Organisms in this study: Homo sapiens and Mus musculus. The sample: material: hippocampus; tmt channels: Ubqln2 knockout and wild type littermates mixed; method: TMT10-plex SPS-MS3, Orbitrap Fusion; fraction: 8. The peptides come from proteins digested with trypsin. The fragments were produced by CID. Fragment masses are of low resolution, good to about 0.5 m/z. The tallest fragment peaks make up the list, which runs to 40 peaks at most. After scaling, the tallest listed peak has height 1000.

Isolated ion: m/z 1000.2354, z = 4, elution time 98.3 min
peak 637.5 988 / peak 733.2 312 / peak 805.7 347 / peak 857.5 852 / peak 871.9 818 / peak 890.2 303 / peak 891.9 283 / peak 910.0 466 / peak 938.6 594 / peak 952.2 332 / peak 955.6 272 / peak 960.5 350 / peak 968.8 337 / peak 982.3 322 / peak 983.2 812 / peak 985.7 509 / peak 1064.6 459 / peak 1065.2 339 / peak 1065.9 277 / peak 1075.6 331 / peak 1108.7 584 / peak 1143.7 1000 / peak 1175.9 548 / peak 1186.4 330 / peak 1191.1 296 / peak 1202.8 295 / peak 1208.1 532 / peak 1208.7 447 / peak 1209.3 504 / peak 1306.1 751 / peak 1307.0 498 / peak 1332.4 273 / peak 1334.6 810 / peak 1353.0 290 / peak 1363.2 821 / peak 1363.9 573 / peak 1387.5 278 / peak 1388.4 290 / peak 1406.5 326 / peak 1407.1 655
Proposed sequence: (tmt)-GLESVAAGGSQSGGPVEASGPAEAGSC(cam)DPDHSAEATVK(tmt)
Confidence: possible, 60%
Other candidates: none close
Measured neutral mass: 3996.912 Da
Assigned peaks: y19++ = 1064.6 | y21++ = 1143.7 | y22++ = 1208.1 | y24++ = 1306.1 | y25++ = 1334.6 | y25+++ = 890.2 | y26++ = 1363.2 | b7 = 857.5 | b14 = 1387.5 | b20-H2O++ = 955.6 | y9 or b11 = 1186.4 | y27++ or b29++ = 1406.5 | b14 iso1 = 1388.4